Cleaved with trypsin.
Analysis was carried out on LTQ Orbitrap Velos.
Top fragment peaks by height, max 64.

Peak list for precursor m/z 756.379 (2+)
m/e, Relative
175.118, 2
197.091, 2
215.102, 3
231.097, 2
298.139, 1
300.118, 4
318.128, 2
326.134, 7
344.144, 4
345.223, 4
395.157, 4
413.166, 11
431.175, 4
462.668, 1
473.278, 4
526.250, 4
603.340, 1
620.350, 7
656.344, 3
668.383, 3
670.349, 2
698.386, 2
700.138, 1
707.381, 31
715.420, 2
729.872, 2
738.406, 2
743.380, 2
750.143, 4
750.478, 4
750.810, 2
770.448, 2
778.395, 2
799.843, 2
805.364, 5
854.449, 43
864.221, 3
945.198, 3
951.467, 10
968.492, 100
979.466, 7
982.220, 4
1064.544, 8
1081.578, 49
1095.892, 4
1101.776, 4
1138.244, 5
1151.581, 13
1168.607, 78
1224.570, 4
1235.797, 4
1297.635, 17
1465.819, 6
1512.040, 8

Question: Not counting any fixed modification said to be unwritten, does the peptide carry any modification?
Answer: Yes. Mods: acetylation on the N-terminus.

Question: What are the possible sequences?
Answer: [Acetyl]-ATESLNFSFQGLR [99%]

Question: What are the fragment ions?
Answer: y1+ = 175.118, b2-H2O+ = 197.091, b2+ = 215.102, int TE = 231.097, int TES-H2O = 300.118, int TES = 318.128, b3-H2O+ = 326.134, b3+ = 344.144, y3+ = 345.223, b4-H2O+ = 413.166, b4+ = 431.175, y4+ = 473.278, b5-H2O+ = 526.250, y5+ = 620.350, y6+ = 707.381, b7+ = 805.364, y7+ = 854.449, y8-NH3+ = 951.467, y8+ = 968.492, y9-NH3+ = 1064.544, y9+ = 1081.578, y10-NH3+ = 1151.581, y10+ = 1168.607

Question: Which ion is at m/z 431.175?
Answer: m/z 431.175 is labelled b4+, which refers to the first 4 residues (ATES), charge 1+.

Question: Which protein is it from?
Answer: sphinganine-1-phosphate aldolase (LOC112277495, A0A2K1IE23), residues 2 to 14.